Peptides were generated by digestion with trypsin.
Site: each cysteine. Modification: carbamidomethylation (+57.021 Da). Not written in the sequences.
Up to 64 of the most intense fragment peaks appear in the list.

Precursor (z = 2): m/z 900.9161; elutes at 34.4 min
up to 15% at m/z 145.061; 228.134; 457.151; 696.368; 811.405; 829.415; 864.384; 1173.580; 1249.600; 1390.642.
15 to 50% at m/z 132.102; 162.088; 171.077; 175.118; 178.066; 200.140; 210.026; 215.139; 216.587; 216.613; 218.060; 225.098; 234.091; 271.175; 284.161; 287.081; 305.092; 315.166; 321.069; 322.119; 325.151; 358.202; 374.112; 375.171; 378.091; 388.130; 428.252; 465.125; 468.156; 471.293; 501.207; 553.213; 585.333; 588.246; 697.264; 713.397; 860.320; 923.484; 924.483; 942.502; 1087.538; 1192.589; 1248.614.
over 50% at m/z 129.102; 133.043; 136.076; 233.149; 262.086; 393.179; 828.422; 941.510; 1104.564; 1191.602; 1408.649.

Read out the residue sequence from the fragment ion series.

Precursor neutral mass is 1799.818 Da (m/z 900.9161, charge state 2+).

In the y series, reading runs from the C-terminus and begins at water plus a proton (19.018):
y1 132.102: +113.084 = L/I
y2 233.149: +101.047 = T
y3 393.179: +160.030 = C(+57.02)
y4 553.213: +160.034 = C(+57.02)
y6 697.264: +144.051 = a gap that fits G + S (order open)
y7 860.320: +163.056 = Y
Gap between the last y ion and the whole peptide (MH+): 940.50 = an unread stretch

b series, read from the N-terminus, starting from a proton (1.007):
b2 200.140: +199.133 = a gap that fits A + K (order open)
b3 271.175: +71.035 = A
b4 358.202: +87.027 = S
b5 471.293: +113.091 = L/I
b6 585.333: +114.040 = N
b(n) 713.397: +128.064 = a gap that fits Q, or A + G (order open)
b(n) 828.422: +115.025 = D
b(n) 941.510: +113.088 = L/I
b(n) 1104.564: +163.054 = Y
b(n) 1191.602: +87.038 = S
b(n) 1248.614: +57.012 = G
b(n) 1408.649: +160.035 = C(+57.02)
Interval from the last b ion to the full peptide (MH+ less H2O): 374.17 = an unread stretch

So far the sequence reads [199.133]ASLN[128.064]DLYSGCCTL, with masses in place of the unread parts. Each L may be isoleucine.

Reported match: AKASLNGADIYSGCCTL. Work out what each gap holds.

The gap of 199.133 is AK, calculated 199.132.
The gap of 128.064 is GA, calculated 128.059.
Peptide mass: 1799.818 Da (calculated).

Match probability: 99%
Identified fragments:
  132.102 y1
  133.043 C(cam) immonium
  136.076 Y immonium
  145.061 SG internal
  200.140 b2
  215.139 y2-H2O
  218.060 GC internal
  228.134 LN internal
  233.149 y2
  234.091 CT-CO internal
  262.086 CT internal
  271.175 b3
  287.081 SGC-H2O internal
  305.092 SGC internal
  315.166 SLN internal
  321.069 CC internal
  358.202 b4
  375.171 y3-H2O
  378.091 GCC internal
  393.179 y3
  465.125 SGCC internal
  468.156 YSGC internal
  471.293 b5
  553.213 y4
  585.333 b6
  696.368 b8-NH3
  697.264 y6
  713.397 b8
  811.405 b9-NH3
  828.422 b9
  860.320 y7
  923.484 b10-H2O
  924.483 b10-NH3
  941.510 b10
  1087.538 b11-NH3
  1104.564 b11
  1173.580 b12-H2O
  1191.602 b12
  1248.614 b13
  1390.642 b14-H2O
  1408.649 b14